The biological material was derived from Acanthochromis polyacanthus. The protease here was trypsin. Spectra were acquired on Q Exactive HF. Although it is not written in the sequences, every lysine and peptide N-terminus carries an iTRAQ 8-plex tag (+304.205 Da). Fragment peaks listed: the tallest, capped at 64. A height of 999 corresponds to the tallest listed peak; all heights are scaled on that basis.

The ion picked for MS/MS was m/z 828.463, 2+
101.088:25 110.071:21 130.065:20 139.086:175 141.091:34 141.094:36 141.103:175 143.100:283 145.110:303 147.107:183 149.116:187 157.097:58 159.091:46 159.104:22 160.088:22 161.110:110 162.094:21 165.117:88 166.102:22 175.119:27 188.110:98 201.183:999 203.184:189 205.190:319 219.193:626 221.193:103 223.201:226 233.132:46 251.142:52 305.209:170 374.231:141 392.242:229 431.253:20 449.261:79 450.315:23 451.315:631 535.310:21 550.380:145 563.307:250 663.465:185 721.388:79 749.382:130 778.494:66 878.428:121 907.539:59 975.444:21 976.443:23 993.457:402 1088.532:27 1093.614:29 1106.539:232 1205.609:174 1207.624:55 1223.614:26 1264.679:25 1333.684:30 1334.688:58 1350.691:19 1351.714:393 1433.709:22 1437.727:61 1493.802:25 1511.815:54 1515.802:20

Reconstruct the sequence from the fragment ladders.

Since the precursor at m/z 828.463 has charge 2+, its neutral mass is 1654.911 Da.

Take water plus a proton (19.018) as the start and read the y series from the C-terminus:
y1 451.315: +432.297 = K(+304.21)
y2 550.380: +99.065 = V
y3 663.465: +113.085 = L/I
y4 778.494: +115.029 = D
y5 907.539: +129.045 = E
y6 1093.614: +186.075 = W
y8 1264.679: +171.065 = a gap, perhaps G + N
MH+ - last y ion: 391.24 = S with the terminal +304.21

Start at 1.007 (a proton) and follow the b series from the N-terminus:
b1 392.242: +391.235 = S with the terminal +304.21
b2 449.261: +57.019 = G
b3 563.307: +114.046 = N
b4 749.382: +186.075 = W
b5 878.428: +129.046 = E
b6 993.457: +115.029 = D
b7 1106.539: +113.082 = L/I
b8 1205.609: +99.070 = V
Beyond the last b ion, up to the whole peptide (MH+, less water): 432.30 = K(+304.21)

The peptide that matches is SGNWEDLVK, with a calculated mass of 1654.914 Da. These steps cannot tell L from I.

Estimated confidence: very high, 99%
Ion assignments:
mz,ion
451.32,y1
550.38,y2
663.47,y3
778.49,y4
907.54,y5
1093.61,y6
1264.68,y8
392.24,b1
449.26,b2
563.31,b3
749.38,b4
878.43,b5
993.46,b6
1106.54,b7
1205.61,b8
431.25,b2-18
975.44,b6-18
976.44,b6-17
1088.53,b7-18
535.31,a3
721.39,a4
159.09,immonium W
305.21,tag ion